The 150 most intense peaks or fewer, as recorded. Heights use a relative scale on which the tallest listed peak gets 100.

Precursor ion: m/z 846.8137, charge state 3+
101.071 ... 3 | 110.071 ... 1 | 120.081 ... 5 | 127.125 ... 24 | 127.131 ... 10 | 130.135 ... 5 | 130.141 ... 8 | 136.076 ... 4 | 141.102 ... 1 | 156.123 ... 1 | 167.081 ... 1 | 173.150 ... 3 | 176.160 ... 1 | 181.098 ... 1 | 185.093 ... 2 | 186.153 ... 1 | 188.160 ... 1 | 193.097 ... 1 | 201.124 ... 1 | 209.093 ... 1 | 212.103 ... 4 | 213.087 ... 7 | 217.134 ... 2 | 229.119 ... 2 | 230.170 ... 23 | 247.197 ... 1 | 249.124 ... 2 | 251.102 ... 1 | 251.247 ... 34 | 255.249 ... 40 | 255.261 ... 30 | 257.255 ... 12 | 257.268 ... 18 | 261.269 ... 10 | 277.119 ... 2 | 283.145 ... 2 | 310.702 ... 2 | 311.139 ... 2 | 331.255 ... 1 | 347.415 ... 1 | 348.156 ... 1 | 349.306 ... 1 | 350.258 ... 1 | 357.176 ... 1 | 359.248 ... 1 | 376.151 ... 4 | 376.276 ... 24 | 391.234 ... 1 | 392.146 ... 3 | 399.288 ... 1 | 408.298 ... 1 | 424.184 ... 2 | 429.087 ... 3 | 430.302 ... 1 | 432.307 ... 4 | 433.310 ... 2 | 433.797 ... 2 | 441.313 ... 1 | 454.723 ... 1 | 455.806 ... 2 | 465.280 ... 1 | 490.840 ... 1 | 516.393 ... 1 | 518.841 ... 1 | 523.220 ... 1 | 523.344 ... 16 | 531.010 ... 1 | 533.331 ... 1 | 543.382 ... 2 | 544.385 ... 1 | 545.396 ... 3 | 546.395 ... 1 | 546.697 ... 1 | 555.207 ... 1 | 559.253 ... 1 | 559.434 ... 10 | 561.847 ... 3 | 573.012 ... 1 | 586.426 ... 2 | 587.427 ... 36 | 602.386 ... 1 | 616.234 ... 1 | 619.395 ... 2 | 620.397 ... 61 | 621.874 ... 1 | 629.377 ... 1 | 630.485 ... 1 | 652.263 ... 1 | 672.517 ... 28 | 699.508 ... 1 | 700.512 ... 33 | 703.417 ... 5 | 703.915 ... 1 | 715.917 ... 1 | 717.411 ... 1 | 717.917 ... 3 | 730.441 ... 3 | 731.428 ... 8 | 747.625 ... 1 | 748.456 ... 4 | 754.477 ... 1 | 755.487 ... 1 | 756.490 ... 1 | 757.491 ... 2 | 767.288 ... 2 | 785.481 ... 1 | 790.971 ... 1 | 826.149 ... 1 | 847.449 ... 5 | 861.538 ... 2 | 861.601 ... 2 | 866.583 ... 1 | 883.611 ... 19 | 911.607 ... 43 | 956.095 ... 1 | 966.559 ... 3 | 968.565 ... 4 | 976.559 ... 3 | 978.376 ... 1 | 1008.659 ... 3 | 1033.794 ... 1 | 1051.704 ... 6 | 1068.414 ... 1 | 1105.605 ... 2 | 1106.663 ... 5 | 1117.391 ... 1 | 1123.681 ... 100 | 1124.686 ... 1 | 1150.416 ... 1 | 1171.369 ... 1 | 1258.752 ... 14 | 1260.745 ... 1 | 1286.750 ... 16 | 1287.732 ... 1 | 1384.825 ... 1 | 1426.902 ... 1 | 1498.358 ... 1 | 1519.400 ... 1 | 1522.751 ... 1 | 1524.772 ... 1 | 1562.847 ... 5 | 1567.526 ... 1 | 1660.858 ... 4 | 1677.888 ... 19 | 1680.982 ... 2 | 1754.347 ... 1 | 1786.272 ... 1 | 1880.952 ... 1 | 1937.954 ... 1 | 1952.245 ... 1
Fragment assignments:
376.276  y1 +K(+229.16)
523.344  y2 +F
620.397  y3 +P
310.702  y3²⁺
748.456  y4 +Q
861.538  y5 +L
976.559  y6 +D
1105.605  y7 +E
587.427  b1 +(+229.16)-K(+229.16)
700.512  b2 +I
399.288  b3²⁺ +P
911.607  b4 +N
1008.659  b5 +P
1123.681  b6 +D
1286.750  b7 +Y
717.411  b8²⁺ +F
1677.888  b10 +ED
359.248  y1-NH3
602.386  y3-H2O
730.441  y4-H2O
731.428  y4-NH3
1106.663  b6-NH3
1660.858  b10-NH3
559.434  a1
672.517  a2
883.611  a4
1258.752  a7
185.093  PD-CO internal
201.124  DL-CO internal
212.103  PN internal
213.087  PD internal
229.119  DL internal
249.124  FE-CO internal
277.119  FE internal
283.145  YF-CO internal
311.139  YF internal
357.176  DLQ internal
376.151  PDY internal
392.146  FED internal
424.184  PNPD internal
523.220  PDYF internal
555.207  DYFE internal
652.263  PDYFE internal
767.288  PDYFED internal
101.071  Imm-Q
120.081  Imm-F
136.076  Imm-Y
230.170  cleaved tag
127.125  reporter
127.131  reporter
130.135  reporter
130.141  reporter
1124.686  b6 isotope
Ranked matches:
- (+229.16)-K(+229.16)IPNPDYFEDLQPFK(+229.16) (confidence 0.99)
Calculated monoisotopic mass: 2537.4138 Da
Precursor mass error: +2.1 ppm
Explained intensity: 68%
Backbone bonds with an ion: 14 of 14
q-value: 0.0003

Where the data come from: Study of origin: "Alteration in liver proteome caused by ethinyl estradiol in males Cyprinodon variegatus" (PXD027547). The sample analysed here came from Cyprinodon variegatus. Recorded for this sample: run type: fraction series; material: liver; sex: male; TMT mix: 5 ethinyl estradiol 100 ng/L pools and 5 solvent control (DMSO) pools; time: 7 days exposure. For digestion, trypsin was used. The instrument used was LTQ Orbitrap Elite.